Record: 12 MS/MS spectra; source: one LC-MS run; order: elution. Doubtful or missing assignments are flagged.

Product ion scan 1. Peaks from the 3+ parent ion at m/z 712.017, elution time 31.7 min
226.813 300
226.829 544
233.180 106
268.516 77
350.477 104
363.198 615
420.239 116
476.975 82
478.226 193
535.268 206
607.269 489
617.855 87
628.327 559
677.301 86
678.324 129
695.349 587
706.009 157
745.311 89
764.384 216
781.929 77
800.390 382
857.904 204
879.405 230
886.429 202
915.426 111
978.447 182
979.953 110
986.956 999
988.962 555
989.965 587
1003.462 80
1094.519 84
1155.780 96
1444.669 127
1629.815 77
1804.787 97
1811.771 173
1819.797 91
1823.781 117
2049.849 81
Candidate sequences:
  (tmtpro)-DDATGN(deam)K(tmtpro)TDEDSTR (confident, 98%)
Share of listed intensity explained: 38%
What each peak is: y3 (363.198), y4 (478.226), y5 (607.269), y8++ (628.327), y12++ (800.390), y13++ (857.904), b1 (420.239), b2 (535.268), b5 (764.384), b6 (879.405), b11++ (886.429), parent-H2O+++ (706.009)

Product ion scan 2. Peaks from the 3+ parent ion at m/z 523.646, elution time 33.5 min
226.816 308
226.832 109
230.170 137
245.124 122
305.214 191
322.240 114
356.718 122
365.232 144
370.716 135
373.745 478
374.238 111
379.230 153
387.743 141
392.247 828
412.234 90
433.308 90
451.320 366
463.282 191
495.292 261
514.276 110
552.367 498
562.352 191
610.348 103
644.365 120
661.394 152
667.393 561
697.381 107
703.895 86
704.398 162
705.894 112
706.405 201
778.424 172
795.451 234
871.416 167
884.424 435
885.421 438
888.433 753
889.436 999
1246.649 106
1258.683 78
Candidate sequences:
  (tmtpro)-KNNLQDTK(tmtpro) (likely, 75%)
  K(tmtpro)NNLQDTK(tmtpro) (unlikely, 20%)
Localization is not certain.
What each peak is, assuming the first: y1 (451.320), y2 (552.367), y3 (667.393), y4 (795.451), b1 (433.308), b3 (661.394), b4++ (387.743), y4-NH3 (778.424), b3-NH3 (644.365), b4-NH3++ (379.230), cleaved tag (305.214)

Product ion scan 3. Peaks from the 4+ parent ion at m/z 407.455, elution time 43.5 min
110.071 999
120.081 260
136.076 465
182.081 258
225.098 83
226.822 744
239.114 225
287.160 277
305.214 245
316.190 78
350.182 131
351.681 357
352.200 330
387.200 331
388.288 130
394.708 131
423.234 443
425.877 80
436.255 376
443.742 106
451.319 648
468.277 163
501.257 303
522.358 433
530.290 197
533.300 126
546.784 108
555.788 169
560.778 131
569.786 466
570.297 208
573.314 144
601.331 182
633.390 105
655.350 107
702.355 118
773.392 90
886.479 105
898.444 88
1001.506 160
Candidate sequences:
  (tmtpro)-MHEALN(deam)HHVAY (confident, 99%)
Share of listed intensity explained: 50%
What each peak is: y1 (182.081), b1 (436.255), b2 (573.314), b2++ (287.160), b3 (702.355), b3++ (351.681), b4 (773.392), b4++ (387.200), b5 (886.479), b5++ (443.742), b6 (1001.506), b6++ (501.257), b7++ (569.786), b8+++ (425.877), b7-H2O++ (560.778), H immonium (110.071), Y immonium (136.076), cleaved tag (305.214)

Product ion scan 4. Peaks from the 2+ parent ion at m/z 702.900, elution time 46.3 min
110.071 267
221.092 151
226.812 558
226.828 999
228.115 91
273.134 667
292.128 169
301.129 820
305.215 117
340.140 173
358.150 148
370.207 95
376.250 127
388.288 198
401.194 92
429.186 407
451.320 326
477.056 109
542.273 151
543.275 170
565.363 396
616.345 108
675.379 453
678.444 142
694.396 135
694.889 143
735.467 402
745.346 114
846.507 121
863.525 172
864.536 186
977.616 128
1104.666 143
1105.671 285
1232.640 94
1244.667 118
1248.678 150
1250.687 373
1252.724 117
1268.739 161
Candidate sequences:
  HYGALQGLNK(tmtpro) (confident, 99%)
Share of listed intensity explained: 53%
What each peak is: y1 (451.320), y2 (565.363), y3 (678.444), y4 (735.467), y5 (863.525), y8 (1104.666), b2 (301.129), b3 (358.150), b4 (429.186), b5 (542.273), y5-NH3 (846.507), b3-H2O (340.140), a2 (273.134), a4 (401.194), int YG (221.092), int YGA (292.128), int GALQ (370.207), H immonium (110.071), cleaved tag (305.215), y5 M+1 (864.536)

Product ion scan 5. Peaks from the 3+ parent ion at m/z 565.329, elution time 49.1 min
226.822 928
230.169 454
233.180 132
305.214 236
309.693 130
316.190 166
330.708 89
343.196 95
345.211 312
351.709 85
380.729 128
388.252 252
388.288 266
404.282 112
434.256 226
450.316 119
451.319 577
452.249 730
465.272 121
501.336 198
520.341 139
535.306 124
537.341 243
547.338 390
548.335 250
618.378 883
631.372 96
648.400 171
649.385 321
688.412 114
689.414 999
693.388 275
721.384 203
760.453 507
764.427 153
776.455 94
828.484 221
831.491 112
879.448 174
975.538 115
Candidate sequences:
  (tmtpro)-EIAAAASGAQS(-h2o)K(tmtpro) (probable, 90%)
Share of listed intensity explained: 44%
What each peak is: y1 (451.319), y2 (520.341), y3 (648.400), y5 (776.455), b1 (434.256), b2 (547.338), b3 (618.378), b4 (689.414), b5 (760.453), b6 (831.491), b8 (975.538), y3-NH3 (631.372), y3-NH3++ (316.190), y4-NH3++ (351.709), cleaved tag (305.214)

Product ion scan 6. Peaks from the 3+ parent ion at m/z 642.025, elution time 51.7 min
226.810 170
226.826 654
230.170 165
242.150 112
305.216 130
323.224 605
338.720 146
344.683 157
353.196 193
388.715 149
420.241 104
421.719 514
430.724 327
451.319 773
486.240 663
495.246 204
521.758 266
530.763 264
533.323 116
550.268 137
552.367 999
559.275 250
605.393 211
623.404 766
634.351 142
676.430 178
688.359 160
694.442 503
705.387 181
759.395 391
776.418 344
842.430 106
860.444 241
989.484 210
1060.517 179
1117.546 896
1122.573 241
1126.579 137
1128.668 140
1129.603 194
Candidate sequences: unknown

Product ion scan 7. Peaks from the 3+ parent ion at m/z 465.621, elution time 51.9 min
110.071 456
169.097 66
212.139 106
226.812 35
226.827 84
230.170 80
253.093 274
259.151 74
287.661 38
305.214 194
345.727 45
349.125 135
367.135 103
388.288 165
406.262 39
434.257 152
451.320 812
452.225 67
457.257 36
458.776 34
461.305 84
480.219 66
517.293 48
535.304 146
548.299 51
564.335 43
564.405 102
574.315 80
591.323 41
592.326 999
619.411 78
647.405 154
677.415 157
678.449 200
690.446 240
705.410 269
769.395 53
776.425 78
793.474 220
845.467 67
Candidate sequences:
  (tmtpro)-ETGIAS(-h2o)VK(tmtpro) (probable, 85%)
  anything else (unlikely, 15%)
Share of listed intensity explained: 56%
What each peak is: y1 (451.320), y3 (619.411), y4 (690.446), y4++ (345.727), b1 (434.257), b2 (535.304), b3 (592.326), b4 (705.410), b6 (845.467), b2-H2O (517.293), b3-H2O (574.315), a1 (406.262), a3 (564.335), a4 (677.415), int S(-h2o)V (169.097), cleaved tag (305.214)

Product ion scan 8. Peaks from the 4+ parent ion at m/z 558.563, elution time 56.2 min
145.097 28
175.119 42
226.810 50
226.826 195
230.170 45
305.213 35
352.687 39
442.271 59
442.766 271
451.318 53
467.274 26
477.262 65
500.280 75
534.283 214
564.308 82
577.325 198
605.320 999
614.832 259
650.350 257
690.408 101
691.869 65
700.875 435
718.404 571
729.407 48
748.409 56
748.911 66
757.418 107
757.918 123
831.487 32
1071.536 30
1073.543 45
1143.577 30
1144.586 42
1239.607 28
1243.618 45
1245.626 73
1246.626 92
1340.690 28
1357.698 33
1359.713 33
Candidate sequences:
  (tmtpro)-GDGAILTATQN(deam)GYGK(tmtpro)R (confident, 98%)
Share of listed intensity explained: 80%
What each peak is: y1 (175.119), y5++ (442.766), y6++ (500.280), y7++ (564.308), y8++ (614.832), y9++ (650.350), y10++ (700.875), y11++ (757.418), b2 (477.262), b3 (534.283), b4 (605.320), b5 (718.404), b6 (831.487), y10-H2O++ (691.869), y11-H2O++ (748.409), a4 (577.325), a5 (690.408), cleaved tag (305.213), y11-H2O++ M+1 (748.911), y11++ M+1 (757.918)

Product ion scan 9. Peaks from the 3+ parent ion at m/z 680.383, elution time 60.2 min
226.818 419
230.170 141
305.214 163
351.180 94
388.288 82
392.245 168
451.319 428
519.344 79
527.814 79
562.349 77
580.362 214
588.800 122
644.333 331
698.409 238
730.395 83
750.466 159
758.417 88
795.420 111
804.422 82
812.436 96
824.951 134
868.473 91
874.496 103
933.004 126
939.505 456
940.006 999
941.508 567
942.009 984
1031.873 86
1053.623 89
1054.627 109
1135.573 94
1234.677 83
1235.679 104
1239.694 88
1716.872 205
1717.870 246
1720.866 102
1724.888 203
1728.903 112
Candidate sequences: not identified

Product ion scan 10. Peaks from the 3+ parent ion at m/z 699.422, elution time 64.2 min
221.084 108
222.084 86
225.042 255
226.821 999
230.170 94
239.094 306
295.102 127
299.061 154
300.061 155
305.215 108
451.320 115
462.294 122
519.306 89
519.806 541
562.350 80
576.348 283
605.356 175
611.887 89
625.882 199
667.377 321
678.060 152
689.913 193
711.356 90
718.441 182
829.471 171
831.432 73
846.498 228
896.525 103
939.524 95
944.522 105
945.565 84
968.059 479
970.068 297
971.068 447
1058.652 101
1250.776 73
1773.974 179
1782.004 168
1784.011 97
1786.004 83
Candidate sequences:
  (tmtpro)-AK(tmtpro)DDLVQID(-h2o)GK(tmtpro) (probable, 90%)
Share of listed intensity explained: 32%
What each peak is: y1 (451.320), y3 (605.356), y4 (718.441), y5 (846.498), y6 (945.565), y7 (1058.652), b3++ (462.294), b4++ (519.806), b5++ (576.348), b6++ (625.882), b7++ (689.913), y5-NH3 (829.471), cleaved tag (305.215)

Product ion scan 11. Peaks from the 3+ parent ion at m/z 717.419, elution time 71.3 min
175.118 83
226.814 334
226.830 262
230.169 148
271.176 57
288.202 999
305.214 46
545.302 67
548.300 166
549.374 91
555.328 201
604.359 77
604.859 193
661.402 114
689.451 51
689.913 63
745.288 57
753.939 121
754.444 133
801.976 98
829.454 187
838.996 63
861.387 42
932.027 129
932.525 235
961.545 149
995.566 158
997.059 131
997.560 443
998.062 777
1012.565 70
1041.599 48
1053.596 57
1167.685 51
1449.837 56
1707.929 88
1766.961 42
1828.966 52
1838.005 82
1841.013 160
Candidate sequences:
  (tmtpro)-GADK(tmtpro)Q(deam)VIGQVAADLR (confident, 99%)
Share of listed intensity explained: 47%
What each peak is: y1 (175.118), y2 (288.202), y5 (545.302), y8 (829.454), y10 (1041.599), y12++ (801.976), b3 (548.300), b5++ (555.328), b6++ (604.859), b7++ (661.402), b8++ (689.913), b9++ (753.939), b11++ (838.996), b13++ (932.027), y2-NH3 (271.176), cleaved tag (305.214), b9++ M+1 (754.444), b13++ M+1 (932.525)

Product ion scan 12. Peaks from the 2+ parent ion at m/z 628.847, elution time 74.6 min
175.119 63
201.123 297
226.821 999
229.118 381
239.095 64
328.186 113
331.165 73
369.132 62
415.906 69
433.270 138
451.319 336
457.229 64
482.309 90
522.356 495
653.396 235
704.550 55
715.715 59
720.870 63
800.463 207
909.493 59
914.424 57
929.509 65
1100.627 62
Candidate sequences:
  DLVEFMAK(tmtpro) (confident, 99%)
Share of listed intensity explained: 53%
What each peak is: y1 (451.319), y2 (522.356), y3 (653.396), y4 (800.463), y5 (929.509), b2 (229.118), b3 (328.186), b4 (457.229), a2 (201.123)

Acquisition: enzyme=trypsin. Measurements were performed with Orbitrap Fusion Lumos as the instrument.